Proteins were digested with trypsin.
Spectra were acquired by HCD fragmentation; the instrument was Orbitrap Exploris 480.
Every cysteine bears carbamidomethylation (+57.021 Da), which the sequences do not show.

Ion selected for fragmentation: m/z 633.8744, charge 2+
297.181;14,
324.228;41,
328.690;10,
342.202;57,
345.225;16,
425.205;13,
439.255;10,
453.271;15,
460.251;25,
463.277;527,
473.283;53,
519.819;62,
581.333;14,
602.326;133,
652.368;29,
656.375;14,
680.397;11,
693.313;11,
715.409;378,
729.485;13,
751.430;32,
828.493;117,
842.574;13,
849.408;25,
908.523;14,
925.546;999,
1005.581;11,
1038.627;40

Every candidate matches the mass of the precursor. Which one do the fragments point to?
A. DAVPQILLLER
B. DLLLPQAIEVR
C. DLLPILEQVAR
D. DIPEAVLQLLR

The answer is DLLPILEQVAR, option C.

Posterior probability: 99%
Annotation: internal LLP (324.228); b(3) (342.202); y(3) (345.225); b(4) (439.255); internal PILE (453.271); y(8)(2+) (463.277); y(4) (473.283); y(9)(2+) (519.819); internal PILEQ (581.333); y(5) (602.326); internal PILEQV (680.397); y(6) (715.409); y(7) (828.493); y(8)-NH3 (908.523); y(8) (925.546); y(9) (1038.627)